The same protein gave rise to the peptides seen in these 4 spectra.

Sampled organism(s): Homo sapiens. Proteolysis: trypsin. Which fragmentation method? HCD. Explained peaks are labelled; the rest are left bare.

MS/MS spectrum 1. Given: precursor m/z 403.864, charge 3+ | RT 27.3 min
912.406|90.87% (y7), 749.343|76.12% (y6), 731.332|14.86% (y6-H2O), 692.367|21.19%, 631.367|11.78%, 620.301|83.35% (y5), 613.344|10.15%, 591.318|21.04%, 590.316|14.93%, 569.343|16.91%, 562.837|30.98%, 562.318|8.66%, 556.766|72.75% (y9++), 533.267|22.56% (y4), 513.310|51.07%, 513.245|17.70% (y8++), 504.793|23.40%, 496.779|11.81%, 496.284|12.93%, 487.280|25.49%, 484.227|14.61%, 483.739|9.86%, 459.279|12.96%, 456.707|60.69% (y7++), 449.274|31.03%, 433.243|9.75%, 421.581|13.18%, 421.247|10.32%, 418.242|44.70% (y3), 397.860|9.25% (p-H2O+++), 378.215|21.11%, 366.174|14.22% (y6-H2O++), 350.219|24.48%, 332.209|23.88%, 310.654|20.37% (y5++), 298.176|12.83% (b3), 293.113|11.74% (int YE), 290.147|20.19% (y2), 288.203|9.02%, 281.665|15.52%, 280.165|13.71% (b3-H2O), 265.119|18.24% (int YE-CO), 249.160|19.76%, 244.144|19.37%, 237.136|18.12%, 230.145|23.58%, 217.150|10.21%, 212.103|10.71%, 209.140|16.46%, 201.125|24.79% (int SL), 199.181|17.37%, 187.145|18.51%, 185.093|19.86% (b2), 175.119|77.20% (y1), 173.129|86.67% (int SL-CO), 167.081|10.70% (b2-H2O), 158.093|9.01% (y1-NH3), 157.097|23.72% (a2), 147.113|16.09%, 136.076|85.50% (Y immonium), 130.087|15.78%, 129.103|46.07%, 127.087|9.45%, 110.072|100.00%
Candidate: PSLYESDKDR, 99%

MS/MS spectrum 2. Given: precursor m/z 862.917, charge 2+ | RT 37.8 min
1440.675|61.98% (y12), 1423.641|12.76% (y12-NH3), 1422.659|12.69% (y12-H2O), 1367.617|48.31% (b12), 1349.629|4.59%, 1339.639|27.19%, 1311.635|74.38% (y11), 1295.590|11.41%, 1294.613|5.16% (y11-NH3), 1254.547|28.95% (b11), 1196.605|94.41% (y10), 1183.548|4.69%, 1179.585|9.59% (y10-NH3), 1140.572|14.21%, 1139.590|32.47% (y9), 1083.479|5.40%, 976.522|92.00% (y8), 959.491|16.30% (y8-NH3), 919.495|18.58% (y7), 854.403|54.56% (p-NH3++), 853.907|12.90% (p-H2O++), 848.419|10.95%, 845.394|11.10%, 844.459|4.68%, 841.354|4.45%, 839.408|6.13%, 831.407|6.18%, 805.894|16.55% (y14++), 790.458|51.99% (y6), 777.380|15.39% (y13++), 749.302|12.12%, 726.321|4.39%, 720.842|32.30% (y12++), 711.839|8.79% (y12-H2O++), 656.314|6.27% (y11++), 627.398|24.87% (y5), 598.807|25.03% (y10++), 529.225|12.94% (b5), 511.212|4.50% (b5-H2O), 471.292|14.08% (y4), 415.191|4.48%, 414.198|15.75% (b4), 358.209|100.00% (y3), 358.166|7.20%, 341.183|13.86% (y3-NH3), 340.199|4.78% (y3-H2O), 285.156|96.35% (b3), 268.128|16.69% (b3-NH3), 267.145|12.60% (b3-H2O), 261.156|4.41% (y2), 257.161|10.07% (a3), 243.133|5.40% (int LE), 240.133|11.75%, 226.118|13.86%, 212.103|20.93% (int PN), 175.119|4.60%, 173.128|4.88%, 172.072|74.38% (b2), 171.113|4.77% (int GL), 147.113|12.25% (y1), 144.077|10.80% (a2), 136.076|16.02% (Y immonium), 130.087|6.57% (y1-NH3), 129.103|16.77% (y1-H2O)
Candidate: NGLEDGYGEYRIPNK, 99%

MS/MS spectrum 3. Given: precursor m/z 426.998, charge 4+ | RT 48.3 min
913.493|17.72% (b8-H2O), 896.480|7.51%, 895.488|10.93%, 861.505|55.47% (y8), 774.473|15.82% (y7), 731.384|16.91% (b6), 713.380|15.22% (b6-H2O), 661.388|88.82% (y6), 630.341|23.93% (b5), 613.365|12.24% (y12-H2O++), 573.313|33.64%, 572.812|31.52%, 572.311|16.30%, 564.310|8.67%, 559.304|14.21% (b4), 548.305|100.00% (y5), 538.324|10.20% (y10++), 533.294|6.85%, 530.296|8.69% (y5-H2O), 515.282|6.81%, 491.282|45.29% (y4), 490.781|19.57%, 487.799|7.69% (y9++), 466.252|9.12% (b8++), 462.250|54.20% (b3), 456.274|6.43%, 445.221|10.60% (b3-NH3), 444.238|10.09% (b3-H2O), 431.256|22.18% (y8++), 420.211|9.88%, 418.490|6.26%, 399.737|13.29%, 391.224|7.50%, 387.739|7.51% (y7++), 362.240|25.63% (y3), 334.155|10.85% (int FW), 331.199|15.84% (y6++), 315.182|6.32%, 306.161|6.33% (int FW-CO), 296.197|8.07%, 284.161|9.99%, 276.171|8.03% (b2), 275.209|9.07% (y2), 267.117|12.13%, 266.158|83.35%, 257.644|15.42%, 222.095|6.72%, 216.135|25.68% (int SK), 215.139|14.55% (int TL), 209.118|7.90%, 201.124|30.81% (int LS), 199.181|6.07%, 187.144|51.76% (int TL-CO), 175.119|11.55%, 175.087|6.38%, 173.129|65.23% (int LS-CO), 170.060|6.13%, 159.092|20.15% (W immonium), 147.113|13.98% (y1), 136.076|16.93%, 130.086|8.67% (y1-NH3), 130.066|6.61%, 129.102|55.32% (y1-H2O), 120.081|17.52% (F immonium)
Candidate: KFWPATLSILGESKK, 99%

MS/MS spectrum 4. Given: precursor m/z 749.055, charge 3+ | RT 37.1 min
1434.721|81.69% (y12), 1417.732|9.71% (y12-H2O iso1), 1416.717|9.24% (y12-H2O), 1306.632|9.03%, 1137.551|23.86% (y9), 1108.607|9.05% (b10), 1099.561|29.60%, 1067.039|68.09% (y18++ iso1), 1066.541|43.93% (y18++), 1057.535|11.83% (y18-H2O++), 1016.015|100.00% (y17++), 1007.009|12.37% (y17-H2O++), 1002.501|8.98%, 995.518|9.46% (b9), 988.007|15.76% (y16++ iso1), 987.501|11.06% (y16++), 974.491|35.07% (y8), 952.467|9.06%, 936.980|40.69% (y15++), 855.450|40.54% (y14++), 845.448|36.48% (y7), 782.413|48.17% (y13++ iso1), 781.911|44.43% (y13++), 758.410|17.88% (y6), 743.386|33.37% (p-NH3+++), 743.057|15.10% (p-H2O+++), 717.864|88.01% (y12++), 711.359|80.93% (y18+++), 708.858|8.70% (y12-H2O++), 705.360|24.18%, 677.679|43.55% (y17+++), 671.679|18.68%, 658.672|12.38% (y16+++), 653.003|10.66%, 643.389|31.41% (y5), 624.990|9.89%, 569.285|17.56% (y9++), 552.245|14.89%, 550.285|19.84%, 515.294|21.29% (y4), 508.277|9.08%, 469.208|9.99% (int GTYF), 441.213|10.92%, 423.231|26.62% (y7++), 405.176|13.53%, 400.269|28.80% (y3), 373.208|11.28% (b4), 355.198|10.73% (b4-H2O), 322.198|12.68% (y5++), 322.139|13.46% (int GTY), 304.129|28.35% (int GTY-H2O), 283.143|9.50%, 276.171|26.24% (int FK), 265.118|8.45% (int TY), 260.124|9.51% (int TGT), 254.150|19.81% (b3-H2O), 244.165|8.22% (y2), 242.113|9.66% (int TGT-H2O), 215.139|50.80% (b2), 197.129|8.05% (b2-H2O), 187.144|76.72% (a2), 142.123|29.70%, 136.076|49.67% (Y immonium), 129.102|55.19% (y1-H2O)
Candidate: ITGTYFKPSLYESDKDRPK, 99%

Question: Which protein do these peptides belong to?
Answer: Alsin (ALS2, Q96Q42).